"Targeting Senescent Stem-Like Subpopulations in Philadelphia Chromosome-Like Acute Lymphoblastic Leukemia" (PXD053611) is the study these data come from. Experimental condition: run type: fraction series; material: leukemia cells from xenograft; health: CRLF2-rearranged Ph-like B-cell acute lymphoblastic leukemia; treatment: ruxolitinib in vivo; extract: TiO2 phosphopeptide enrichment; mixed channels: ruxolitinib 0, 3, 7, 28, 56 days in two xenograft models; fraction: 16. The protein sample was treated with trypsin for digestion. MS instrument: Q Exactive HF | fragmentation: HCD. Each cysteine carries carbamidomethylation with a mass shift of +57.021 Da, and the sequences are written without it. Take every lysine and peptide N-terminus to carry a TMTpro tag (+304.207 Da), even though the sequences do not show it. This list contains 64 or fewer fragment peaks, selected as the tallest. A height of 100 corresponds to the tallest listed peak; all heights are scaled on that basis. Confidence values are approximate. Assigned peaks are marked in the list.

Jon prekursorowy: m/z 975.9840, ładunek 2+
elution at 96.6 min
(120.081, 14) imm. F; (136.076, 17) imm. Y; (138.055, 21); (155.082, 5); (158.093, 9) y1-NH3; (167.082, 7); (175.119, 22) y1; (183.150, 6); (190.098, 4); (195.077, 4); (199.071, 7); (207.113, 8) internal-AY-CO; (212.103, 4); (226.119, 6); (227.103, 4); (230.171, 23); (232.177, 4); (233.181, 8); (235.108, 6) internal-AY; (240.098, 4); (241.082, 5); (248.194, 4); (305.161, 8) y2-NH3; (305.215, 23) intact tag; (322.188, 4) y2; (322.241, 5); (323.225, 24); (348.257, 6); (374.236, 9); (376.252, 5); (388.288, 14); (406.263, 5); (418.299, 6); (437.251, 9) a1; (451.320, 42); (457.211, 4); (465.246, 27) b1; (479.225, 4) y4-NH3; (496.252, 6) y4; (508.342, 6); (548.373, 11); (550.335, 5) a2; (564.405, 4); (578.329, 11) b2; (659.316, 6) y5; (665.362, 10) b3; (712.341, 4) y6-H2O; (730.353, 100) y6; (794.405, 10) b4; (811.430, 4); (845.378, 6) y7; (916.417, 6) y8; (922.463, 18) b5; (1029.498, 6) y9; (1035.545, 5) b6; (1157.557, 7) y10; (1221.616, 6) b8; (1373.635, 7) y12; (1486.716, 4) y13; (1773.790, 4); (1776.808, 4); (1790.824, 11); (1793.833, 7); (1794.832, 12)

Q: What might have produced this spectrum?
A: CLSEQIADAYSSFR [99%]

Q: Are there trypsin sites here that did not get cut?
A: No missed cleavages.

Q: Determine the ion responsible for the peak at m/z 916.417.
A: The signal at m/z 916.417 corresponds to y8, namely the last 8 residues (ADAYSSFR), charge 1+.

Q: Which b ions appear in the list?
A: b1, b2, b3, b4, b5, b6 and b8.